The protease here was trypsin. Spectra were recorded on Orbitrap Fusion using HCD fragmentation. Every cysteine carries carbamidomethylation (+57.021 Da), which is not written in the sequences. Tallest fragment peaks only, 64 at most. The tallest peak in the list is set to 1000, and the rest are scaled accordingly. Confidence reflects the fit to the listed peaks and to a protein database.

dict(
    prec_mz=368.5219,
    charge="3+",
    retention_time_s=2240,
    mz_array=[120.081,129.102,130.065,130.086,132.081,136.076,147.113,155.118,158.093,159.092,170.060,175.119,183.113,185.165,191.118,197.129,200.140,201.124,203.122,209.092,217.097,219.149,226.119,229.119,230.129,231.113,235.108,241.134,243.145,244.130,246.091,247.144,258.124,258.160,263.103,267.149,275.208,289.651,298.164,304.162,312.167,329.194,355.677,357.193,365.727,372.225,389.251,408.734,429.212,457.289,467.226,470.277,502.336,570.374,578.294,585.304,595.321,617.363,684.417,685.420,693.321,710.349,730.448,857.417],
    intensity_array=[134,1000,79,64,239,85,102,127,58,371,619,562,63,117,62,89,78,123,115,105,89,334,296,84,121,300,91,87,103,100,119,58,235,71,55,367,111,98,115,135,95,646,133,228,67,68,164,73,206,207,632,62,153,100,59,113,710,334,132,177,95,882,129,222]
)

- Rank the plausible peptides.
  1) VFFDKYER: 0.99

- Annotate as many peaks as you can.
  120.081 → immonium F
136.076 → immonium Y
158.093 → y1-NH3+
175.119 → y1+
219.149 → a2+
247.144 → b2+
289.651 → y4-NH3++
298.164 → y4++
304.162 → y2+
355.677 → y5++
429.212 → y6++
467.226 → y3+
578.294 → y4-NH3+
595.321 → y4+
693.321 → y5-NH3+
710.349 → y5+
857.417 → y6+
Likely co-fragmented peptide: QFVLDLNKK (3+), giving y1+ 147.113, y2+ 275.208, y3+ 389.251, y4+ 502.336, y5+ 617.363, y6+ 730.448